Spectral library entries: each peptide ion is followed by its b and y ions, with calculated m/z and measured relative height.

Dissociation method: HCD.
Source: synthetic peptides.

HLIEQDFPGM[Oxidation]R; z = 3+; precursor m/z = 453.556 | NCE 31
175.119 24 y(1)
182.621 1 b(3)++
190.092 1 y(3)++
238.618 40 y(4)++
251.150 42 b(2)
311.171 4 b(5)++
312.152 7 y(5)++
322.154 1 y(2)
364.234 28 b(3)
368.685 2 b(6)++
379.176 17 y(3)
476.229 100 y(4)
493.277 24 b(4)
498.216 1 y(8)++
519.256 1 b(9)++
611.300 1 y(10)++
621.336 10 b(5)
623.297 11 y(5)
736.362 76 b(6)
738.324 4 y(6)
883.431 9 b(7)

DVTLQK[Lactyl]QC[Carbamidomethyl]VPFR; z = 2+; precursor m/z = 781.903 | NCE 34
175.119 20 y(1)
215.103 31 b(2)
316.150 38 b(3)
322.187 3 y(2)
419.240 100 y(3)
429.234 6 b(4)
518.309 13 y(4)
557.293 3 b(5)
567.790 2 y(8)++
757.409 5 b(6)
885.468 1 b(7)
1388.688 1 b(11)

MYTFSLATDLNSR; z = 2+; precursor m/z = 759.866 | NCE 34
175.119 18 y(1)
262.151 5 y(2)
295.111 33 b(2)
376.194 7 y(3)
396.159 26 b(3)
489.278 45 y(4)
604.305 31 y(5)
630.259 1 b(5)
694.346 1 y(12)++
705.353 51 y(6)
776.390 95 y(7)
889.474 49 y(8)
976.506 100 y(9)
1123.574 58 y(10)
1224.622 64 y(11)
1387.685 6 y(12)

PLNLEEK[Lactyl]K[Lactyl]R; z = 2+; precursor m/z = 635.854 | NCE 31
175.119 40 y(1)
211.144 55 b(2)
325.187 63 b(3)
352.701 1 y(4)++
375.235 9 y(2)
438.271 13 b(4)
473.764 1 y(6)++
567.314 8 b(5)
575.351 18 y(3)
587.327 2 y(8)++
696.356 5 b(6)
704.394 32 y(4)
833.436 59 y(5)
946.520 29 y(6)
1060.563 100 y(7)
1173.647 37 y(8)

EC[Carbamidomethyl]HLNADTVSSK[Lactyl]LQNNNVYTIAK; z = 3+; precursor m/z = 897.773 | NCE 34
147.113 70 y(1)
218.150 100 y(2)
298.176 58 y(5)++
331.234 35 y(3)
432.282 56 y(4)
595.345 62 y(5)
694.413 18 y(6)
808.456 29 y(7)
922.499 24 y(8)
1036.542 64 y(9)
1164.601 52 y(10)
1277.685 54 y(11)

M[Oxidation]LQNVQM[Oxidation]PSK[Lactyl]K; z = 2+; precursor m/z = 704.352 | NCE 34
147.113 47 y(1)
261.127 24 b(2)
347.229 22 y(2)
389.185 29 b(3)
434.261 9 y(3)
503.228 7 b(4)
531.314 100 y(4)
602.297 17 b(5)
678.349 26 y(5)
806.408 20 y(6)
877.391 16 b(7)
905.476 22 y(7)
1019.519 28 y(8)
1147.578 25 y(9)
1260.662 7 y(10)

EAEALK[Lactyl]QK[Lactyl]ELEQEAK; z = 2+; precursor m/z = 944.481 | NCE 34
147.113 17 y(1)
201.087 100 b(2)
218.150 33 y(2)
330.130 46 b(3)
347.193 20 y(3)
401.167 27 b(4)
475.251 36 y(4)
514.251 7 b(5)
604.294 39 y(5)
714.367 10 b(6)
717.378 52 y(6)
846.420 55 y(7)
1046.536 75 y(8)
1174.595 76 y(9)
1374.711 76 y(10)
1487.795 16 y(11)
1558.832 11 y(12)

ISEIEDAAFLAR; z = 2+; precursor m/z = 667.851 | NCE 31
175.119 100 y(1)
201.123 58 b(2)
246.156 23 y(2)
330.166 47 b(3)
359.240 10 y(3)
503.272 18 y(9)++
506.309 26 y(4)
577.346 43 y(5)
648.383 36 y(6)
763.410 60 y(7)
829.394 4 b(8)
892.452 64 y(8)
1005.536 24 y(9)
1134.579 21 y(10)
1221.611 37 y(11)

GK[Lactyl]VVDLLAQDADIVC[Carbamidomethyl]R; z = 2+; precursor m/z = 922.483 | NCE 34
175.119 21 y(1)
258.145 100 b(2)
357.213 54 b(3)
456.282 7 b(4)
571.309 4 b(5)
684.393 5 b(6)
797.477 3 b(7)

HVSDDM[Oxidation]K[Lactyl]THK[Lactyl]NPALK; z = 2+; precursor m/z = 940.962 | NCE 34
147.113 18 y(1)
237.135 100 b(2)
428.287 80 y(4)
439.194 16 b(4)
542.330 28 y(5)
554.221 20 b(5)
727.322 38 b(11)++
779.383 24 y(12)++
879.505 19 y(7)

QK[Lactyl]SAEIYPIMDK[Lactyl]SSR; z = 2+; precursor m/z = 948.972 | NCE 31
175.119 100 y(1)
329.182 22 b(2)
349.183 9 y(3)
416.214 17 b(3)
487.251 22 b(4)
495.251 1 b(8)++
503.255 22 y(8)++
549.299 18 y(4)
584.787 2 y(9)++
616.294 11 b(5)
664.326 7 y(5)
784.885 2 y(13)++
795.367 6 y(6)
818.400 15 b(13)++
892.441 4 b(7)
908.451 1 y(7)
1005.503 93 y(8)
1168.567 45 y(9)
1281.651 25 y(10)
1410.693 58 y(11)
1481.730 7 y(12)
1568.762 21 y(13)

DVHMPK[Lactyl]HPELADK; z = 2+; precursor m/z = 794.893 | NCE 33
147.113 10 y(1)
262.140 9 y(2)
333.177 7 y(3)
352.162 100 b(3)
446.261 7 y(4)
483.202 17 b(4)
553.796 4 y(9)++
572.266 7 b(9)++
575.304 2 y(5)
619.316 3 y(10)++
628.808 4 b(10)++
672.356 37 y(6)
687.845 8 y(11)++
721.840 3 b(12)++
737.380 3 y(12)++
780.371 4 b(6)
809.415 14 y(7)
917.430 9 b(7)
1009.531 3 y(8)
1106.584 77 y(9)
1143.525 3 b(9)
1237.625 22 y(10)
1256.609 3 b(10)
1374.683 3 y(11)
1442.673 2 b(12)

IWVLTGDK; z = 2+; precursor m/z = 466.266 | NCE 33
147.113 20 y(1)
262.140 16 y(2)
300.171 34 b(2)
319.161 33 y(3)
399.239 5 b(3)
420.209 70 y(4)
533.293 52 y(5)
632.361 100 y(6)
818.441 41 y(7)

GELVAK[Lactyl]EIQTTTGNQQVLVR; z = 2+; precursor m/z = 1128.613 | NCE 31
175.119 71 y(1)
187.071 14 b(2)
274.187 26 y(2)
300.155 75 b(3)
387.271 66 y(3)
399.224 34 b(4)
470.261 27 b(5)
486.340 22 y(4)
571.309 26 b(10)++
614.398 28 y(5)
670.377 35 b(6)
672.356 6 b(12)++
742.457 27 y(6)
799.420 58 b(7)
856.500 22 y(7)
893.987 1 y(15)++
912.504 31 b(8)
913.521 76 y(8)
1014.569 52 y(9)
1035.581 1 y(18)++
1040.562 5 b(9)
1041.557 4 b(19)++
1115.617 75 y(10)
1141.610 5 b(10)
1216.664 95 y(11)
1242.658 1 b(11)
1343.705 1 b(12)
1344.723 100 y(12)
1400.727 2 b(13)
1457.807 58 y(13)
1514.770 1 b(14)
1586.850 42 y(14)
1642.828 1 b(15)
1770.887 2 b(16)
1786.966 9 y(15)
1858.003 9 y(16)